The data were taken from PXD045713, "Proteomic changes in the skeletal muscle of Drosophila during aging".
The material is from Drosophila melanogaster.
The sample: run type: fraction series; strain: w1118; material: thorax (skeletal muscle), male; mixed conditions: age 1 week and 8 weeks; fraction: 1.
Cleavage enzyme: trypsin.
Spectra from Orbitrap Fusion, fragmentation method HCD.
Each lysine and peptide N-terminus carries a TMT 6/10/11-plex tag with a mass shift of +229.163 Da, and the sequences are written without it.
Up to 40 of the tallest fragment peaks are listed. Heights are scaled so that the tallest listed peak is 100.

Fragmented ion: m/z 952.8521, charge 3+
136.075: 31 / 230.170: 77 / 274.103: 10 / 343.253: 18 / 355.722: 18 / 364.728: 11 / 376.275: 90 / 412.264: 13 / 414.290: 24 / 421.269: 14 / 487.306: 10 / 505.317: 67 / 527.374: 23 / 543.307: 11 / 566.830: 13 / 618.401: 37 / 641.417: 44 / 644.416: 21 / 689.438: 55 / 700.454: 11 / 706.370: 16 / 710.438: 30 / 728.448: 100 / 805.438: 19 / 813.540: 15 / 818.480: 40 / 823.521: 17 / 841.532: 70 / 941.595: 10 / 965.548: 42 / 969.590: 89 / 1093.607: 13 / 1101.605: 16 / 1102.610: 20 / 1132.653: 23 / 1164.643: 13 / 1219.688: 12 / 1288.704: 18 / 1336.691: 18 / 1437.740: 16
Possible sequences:
#1 LALNSIQYSSLTGDAQFEALEK 0.99
PTMs: only the fixed ones; Molecular formula: C122[13C]8H208N28[15N]2O41; Calculated monoisotopic mass: 2855.5322 Da; Matched intensity: 86%; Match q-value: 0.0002; Taxon: Drosophila melanogaster
Peak annotations: immonium Y at 136.075, intact tag at 230.170, int TGD at 274.103, b1 at 343.253, y1 at 376.275, b2 at 414.290, y2-18 at 487.306, y2 at 505.317, b3 at 527.374, y3 at 618.401, b4 at 641.417, y4 at 689.438, a5 at 700.454, b5-18 at 710.438, b5 at 728.448, a6 at 813.540, y5 at 818.480, b6-18 at 823.521, b6 at 841.532, a7 at 941.595, y6 at 965.548, b7 at 969.590, y7 at 1093.607, b8 at 1132.653, y8 at 1164.643, b9 at 1219.688, b10-18 at 1288.704, y10 at 1336.691, y11 at 1437.740